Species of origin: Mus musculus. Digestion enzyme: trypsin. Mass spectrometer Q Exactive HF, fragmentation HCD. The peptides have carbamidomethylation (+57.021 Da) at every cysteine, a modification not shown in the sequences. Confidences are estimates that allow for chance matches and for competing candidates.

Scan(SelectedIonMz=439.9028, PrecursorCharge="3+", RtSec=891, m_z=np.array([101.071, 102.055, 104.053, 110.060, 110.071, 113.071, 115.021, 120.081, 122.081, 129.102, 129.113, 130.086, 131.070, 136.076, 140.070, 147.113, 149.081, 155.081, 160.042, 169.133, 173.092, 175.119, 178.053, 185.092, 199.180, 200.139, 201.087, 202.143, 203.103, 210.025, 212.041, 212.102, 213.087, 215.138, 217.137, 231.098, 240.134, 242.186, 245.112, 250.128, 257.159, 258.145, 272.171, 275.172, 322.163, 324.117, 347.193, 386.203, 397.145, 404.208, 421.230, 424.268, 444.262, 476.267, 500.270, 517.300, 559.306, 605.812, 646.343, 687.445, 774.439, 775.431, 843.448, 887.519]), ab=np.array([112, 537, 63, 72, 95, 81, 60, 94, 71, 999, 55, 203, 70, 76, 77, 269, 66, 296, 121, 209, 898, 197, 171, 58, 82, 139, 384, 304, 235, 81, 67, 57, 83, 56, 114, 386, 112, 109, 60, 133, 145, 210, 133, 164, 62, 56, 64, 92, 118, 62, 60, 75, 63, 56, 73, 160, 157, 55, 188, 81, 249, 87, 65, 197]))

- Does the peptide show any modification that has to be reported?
  No, there is none to report.

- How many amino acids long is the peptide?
  11 amino acid residues.

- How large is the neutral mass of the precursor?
  1316.687 Da; that is (m/z − 1.00728) times 3.

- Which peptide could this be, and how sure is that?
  {"AETELKELEQK": "99%"}

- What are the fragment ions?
  imm. Q at 101.071, imm. E at 102.055, y1-H2O at 129.102, y1-NH3 at 130.086, y1 at 147.113, a2 at 173.092, b2 at 201.087, y2-H2O at 257.159, y2-NH3 at 258.145, y2 at 275.172, y3-H2O at 386.203, y3 at 404.208, y7^2 at 444.262, y4-NH3 at 500.270, y4 at 517.300, y9^2 at 559.306, y5 at 646.343, y6 at 774.439, y7 at 887.519

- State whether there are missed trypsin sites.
  The sequence shows 1: after K6.

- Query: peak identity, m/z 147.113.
  The annotation at m/z 147.113 is y1, which stands for the last residue (K), charge 1+.

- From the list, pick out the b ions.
  b2.

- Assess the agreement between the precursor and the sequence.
  With a calculated m/z of 439.9014, the error comes to +3.2 ppm.